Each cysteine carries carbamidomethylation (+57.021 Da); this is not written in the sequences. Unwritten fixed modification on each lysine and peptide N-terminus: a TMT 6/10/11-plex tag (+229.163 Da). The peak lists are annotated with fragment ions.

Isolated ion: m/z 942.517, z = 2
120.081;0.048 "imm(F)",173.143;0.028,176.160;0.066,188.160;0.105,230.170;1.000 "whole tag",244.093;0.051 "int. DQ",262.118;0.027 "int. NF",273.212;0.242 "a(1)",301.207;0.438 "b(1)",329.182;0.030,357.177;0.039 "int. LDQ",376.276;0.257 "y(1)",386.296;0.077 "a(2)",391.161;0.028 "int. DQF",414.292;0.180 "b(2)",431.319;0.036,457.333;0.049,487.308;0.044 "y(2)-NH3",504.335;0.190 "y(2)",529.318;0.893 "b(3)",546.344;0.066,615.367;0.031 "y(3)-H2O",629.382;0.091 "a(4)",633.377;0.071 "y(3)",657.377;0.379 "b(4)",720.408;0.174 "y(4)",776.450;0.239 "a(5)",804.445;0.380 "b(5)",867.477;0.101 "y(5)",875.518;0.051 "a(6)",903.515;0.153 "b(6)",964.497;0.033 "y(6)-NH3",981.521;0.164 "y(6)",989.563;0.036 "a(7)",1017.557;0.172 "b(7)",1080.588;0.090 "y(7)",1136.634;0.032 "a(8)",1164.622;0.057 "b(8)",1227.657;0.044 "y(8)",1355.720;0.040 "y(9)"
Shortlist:
* ALDQFVNFSEQK (0.99)
Formula: C80[13C]8H136N18[15N]2O25
Intensity explained: 94%
Protein: Structural maintenance of chromosomes protein 3 (SMC3, Q9UQE7)
Position in protein: 986-997
Measured neutral mass: 1883.019 Da
Order taken from the database: none

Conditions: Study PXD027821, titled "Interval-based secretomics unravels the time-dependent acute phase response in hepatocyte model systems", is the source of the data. Sample: Homo sapiens. Sample details: material: secretome (cell culture supernatant). Peptides were generated by digestion with trypsin. Measured on Q Exactive.